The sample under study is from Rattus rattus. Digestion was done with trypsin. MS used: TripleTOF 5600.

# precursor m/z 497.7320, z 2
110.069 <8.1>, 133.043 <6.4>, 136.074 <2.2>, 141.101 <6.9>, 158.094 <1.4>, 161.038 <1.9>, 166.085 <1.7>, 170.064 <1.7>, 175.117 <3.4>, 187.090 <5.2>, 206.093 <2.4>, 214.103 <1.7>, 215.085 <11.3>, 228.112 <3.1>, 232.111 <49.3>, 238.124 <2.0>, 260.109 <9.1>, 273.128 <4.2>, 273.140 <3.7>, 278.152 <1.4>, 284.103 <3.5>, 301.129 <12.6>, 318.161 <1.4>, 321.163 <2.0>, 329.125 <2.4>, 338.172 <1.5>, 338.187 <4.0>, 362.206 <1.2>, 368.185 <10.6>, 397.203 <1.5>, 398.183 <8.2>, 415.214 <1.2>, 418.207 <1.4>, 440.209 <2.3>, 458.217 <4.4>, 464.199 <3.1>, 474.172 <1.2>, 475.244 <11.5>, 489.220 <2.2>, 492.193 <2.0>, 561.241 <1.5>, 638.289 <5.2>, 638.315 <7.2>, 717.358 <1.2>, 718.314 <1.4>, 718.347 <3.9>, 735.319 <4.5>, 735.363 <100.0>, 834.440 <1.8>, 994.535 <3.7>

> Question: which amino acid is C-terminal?
The residue is arginine (R).

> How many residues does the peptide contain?
Its length is 7 residues.

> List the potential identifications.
{"C(cam)VPYHYR": "99%"}

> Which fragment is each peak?
110.069 imm. H | 133.043 a1 | 136.074 imm. Y | 158.094 y1-NH3 | 175.117 y1 | 232.111 a2 | 260.109 b2 | 321.163 y2-NH3 | 338.187 y2 | 368.185 y5 2+ | 398.183 int PYH | 458.217 y3-NH3 | 464.199 int YHY | 475.244 y3 | 489.220 precursor-NH3 2+ | 638.315 y4 | 718.347 y5-NH3 | 735.363 y5 | 834.440 y6

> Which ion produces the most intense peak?
m/z 735.363 represents y5, namely the last 5 residues (PYHYR), charge 1+.

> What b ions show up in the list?
b2.

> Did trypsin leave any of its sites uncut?
Zero.